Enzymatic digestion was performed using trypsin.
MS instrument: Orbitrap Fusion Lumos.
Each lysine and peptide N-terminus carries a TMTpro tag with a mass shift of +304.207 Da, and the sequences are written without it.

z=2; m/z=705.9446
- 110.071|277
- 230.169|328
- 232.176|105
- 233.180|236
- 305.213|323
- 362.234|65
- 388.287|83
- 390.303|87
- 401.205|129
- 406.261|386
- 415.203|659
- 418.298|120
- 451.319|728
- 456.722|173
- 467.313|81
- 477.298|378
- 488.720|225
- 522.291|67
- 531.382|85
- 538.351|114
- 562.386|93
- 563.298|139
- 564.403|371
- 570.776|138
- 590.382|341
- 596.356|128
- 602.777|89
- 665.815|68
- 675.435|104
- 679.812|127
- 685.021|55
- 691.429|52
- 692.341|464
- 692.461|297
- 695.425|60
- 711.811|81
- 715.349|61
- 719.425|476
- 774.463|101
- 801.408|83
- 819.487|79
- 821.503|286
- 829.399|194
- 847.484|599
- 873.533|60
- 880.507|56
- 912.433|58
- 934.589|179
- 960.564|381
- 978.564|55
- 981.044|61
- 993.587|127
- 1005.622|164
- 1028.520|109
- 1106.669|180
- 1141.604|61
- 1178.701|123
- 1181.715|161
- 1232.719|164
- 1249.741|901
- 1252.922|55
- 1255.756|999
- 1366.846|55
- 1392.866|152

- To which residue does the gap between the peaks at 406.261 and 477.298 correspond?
  Subtraction gives 71.037, which matches the residue mass of alanine (A) (71.037).

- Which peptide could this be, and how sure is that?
  TALEQIK (prob. 99%)

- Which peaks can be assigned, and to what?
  [(451.32, "y1+"), (564.40, "y2+"), (692.46, "y3+"), (821.50, "y4+"), (934.59, "y5+"), (1005.62, "y6+"), (406.26, "b1+"), (477.30, "b2+"), (590.38, "b3+"), (719.43, "b4+"), (847.48, "b5+"), (960.56, "b6+"), (675.44, "y3-NH3+"), (562.39, "a3+"), (691.43, "a4+"), (819.49, "a5+"), (305.21, "intact tag")]

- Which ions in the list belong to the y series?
  y1, y2, y3, y4, y5 and y6.